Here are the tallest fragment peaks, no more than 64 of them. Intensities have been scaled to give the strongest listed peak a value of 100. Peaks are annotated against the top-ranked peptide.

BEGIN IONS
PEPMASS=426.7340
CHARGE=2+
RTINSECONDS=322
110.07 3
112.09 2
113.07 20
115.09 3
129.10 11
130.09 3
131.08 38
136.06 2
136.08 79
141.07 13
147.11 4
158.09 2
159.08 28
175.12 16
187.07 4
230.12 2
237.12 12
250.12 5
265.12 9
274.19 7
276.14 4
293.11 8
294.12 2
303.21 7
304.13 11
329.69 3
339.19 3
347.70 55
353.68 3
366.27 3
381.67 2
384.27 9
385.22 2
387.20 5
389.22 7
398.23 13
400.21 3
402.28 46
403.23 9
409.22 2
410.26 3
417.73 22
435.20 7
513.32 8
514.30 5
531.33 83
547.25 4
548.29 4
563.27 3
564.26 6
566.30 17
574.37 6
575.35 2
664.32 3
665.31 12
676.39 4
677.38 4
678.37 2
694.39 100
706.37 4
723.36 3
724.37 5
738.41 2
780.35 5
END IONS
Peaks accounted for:
y_1 147.11
y_2 303.21
y_3 402.28
y_4 531.33
y_5 694.39
y_5++ 347.70
y_6++ 398.23
b_2 159.08
b_6++ 353.68
y_1-H2O 129.10
y_1-NH3 130.09
y_3-H2O 384.27
y_4-H2O 513.32
y_4-NH3 514.30
y_6-H2O++ 389.22
b_2-H2O 141.07
b_3-H2O 304.13
a_2 131.08
parent-H2O++ 417.73
int. TY-CO 237.12
int. TY 265.12
int. YE 293.11
int. YEVR 548.29
immonium R-NH3 112.09
immonium Y 136.08
Possible sequences:
1. GTYEVRK (99%)
Mass error: +3.9 ppm
Intensity explained: 74%
Backbone bonds with an ion: 6 of 6
From protein: YtkA-like (DEACI_0716, A0A8S0XV77)
Observed mass: 851.453 Da

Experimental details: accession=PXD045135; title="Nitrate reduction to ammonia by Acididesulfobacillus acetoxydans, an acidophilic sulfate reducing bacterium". The specimen is from Acididesulfobacillus acetoxydans. The sample: strain: DSM 29876; material: cells; medium: anoxic basal medium with glycerol and yeast extract; time: mid-exponential phase; treatment: nitrate as electron acceptor (20 mM nitrate). Peptides were produced with trypsin as the protease. Spectra from Orbitrap Exploris 480, fragmentation method HCD.